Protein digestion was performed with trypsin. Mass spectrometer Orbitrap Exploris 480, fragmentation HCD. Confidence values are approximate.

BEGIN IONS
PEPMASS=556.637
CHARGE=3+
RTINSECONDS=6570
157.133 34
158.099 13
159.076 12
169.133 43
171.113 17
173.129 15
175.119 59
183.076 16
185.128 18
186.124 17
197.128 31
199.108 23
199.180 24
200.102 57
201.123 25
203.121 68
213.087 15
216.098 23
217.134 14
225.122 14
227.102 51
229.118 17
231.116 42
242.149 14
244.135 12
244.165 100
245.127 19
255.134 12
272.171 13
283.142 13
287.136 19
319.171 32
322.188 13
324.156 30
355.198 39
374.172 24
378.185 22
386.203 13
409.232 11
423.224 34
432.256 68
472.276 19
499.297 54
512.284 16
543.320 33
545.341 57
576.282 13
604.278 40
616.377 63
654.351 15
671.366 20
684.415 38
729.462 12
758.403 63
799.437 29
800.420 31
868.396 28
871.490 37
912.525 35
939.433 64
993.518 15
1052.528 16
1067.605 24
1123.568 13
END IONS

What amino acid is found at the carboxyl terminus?
It is arginine (R).

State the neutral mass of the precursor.
Computed: 1666.889 Da. Method: (m/z − 1.00728) × 3.

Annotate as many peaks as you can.
m/z 175.119: y_1
m/z 319.171: y_3
m/z 432.256: y_4
m/z 545.341: y_5
m/z 616.377: y_6
m/z 729.462: y_7
m/z 543.320: y_11(2+)
m/z 185.128: b_2
m/z 322.188: b_3
m/z 868.396: b_8
m/z 939.433: b_9
m/z 1052.528: b_10
m/z 1123.568: b_11
m/z 157.133: a_2
m/z 242.149: int(GAL)

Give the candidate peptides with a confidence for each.
  ALHTC[Carbamidomethyl]LDGALAIISGR: 99%